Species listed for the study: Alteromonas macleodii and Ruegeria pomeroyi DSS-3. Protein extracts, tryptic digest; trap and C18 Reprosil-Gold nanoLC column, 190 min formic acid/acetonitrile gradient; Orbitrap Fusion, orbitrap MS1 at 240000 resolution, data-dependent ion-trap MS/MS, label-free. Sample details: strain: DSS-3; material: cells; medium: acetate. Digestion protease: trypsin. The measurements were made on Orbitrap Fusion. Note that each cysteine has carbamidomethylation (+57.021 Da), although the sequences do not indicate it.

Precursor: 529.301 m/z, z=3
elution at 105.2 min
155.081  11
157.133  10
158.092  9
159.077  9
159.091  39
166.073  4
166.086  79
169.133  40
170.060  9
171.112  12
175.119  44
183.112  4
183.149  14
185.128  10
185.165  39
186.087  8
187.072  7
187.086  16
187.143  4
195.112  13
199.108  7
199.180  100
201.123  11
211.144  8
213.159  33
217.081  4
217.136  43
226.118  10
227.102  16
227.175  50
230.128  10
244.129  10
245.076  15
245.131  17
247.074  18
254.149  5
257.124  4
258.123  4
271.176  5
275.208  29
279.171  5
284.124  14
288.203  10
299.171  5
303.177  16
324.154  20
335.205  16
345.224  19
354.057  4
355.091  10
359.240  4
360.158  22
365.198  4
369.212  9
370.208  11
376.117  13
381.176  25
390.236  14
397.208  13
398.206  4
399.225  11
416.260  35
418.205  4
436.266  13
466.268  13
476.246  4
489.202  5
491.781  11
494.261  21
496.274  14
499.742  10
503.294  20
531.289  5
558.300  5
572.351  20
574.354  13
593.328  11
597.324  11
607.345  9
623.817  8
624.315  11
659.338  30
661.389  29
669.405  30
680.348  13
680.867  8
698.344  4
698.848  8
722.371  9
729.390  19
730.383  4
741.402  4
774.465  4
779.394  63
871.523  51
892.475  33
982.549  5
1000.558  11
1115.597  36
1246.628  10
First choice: ILLMDEPLSALDKK, 0.99
Elemental formula: C71H124N16O22S
Share of listed intensity explained: 28%
From protein: Spermidine/putrescine import ATP-binding protein PotA (potA, Q5LKJ9)
Position in protein: 166-179
Organism: Ruegeria pomeroyi
Neutral mass: 1584.881 Da
Residues the ladder does not order: A10-L11
Assignments: 275.208 -> y2, 390.236 -> y3, 574.354 -> y5, 661.389 -> y6, 774.465 -> y7, 871.523 -> y8, 436.266 -> y8++, 1000.558 -> y9, 1115.597 -> y10, 558.300 -> y10++, 1246.628 -> y11, 623.817 -> y11++, 227.175 -> b2, 279.171 -> y5-NH3++, 982.549 -> y9-H2O, 491.781 -> y9-H2O++, 199.180 -> a2, 360.158 -> int(LMD), 369.212 -> int(PLSA), 376.117 -> int(MDE), 489.202 -> int(LMDE), 597.324 -> int(PLSALD), 624.315 -> y11++ iso1
Apparently also in the isolation window: IVADPPEGLF [z=2] - 166.086 -> y1, 213.159 -> b2, 399.225 -> b4, 496.274 -> b5, 593.328 -> b6, 659.338 -> y6, 722.371 -> b7, 779.394 -> b8, 892.475 -> b9